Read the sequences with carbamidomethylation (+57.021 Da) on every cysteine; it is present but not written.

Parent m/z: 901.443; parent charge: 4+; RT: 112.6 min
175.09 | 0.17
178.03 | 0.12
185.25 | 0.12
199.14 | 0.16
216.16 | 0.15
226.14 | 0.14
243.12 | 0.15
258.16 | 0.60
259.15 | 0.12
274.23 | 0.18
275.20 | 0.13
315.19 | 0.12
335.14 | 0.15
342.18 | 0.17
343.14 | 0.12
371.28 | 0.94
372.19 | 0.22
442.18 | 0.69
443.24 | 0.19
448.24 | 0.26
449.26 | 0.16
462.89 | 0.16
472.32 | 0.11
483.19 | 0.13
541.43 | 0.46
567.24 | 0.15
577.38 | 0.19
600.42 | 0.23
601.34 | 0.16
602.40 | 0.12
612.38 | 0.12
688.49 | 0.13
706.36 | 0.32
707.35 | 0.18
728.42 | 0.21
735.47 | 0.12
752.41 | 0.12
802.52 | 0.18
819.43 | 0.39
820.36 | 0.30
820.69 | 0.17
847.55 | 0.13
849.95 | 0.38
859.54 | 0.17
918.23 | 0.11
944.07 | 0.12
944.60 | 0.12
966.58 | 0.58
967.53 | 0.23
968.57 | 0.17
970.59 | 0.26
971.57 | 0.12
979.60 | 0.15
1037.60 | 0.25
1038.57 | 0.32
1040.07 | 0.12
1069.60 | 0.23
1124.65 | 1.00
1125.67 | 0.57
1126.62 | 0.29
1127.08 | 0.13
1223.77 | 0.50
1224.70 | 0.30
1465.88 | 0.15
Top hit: [Carbamyl]-DVLAVIEKPTGSEQPAGCLENQVSAFLEEICR [highly likely]
Mods: carbamylation on the N-terminus
Bonds covered: 15 of 31
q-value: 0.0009
Marked peaks: 175.09 y1; 335.14 y2; 448.24 y3; 577.38 y4; 706.36 y5; 819.43 y6; 966.58 y7; 1037.60 y8; 1124.65 y9; 1223.77 y10; 612.38 y10++; 1465.88 y12; 258.16 b2; 371.28 b3; 442.18 b4; 541.43 b5; 1069.60 b20++; 688.49 y5-H2O; 859.54 b17-H2O++; 372.19 b3 M+1; 443.24 b4 M+1; 707.35 y5 M+1; 967.53 y7 M+1; 1125.67 y9 M+1; 1224.70 y10 M+1

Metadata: Peptides were produced with trypsin as the protease. Fragmentation was carried out by HCD. Fragment masses are of low resolution, good to about 0.5 m/z.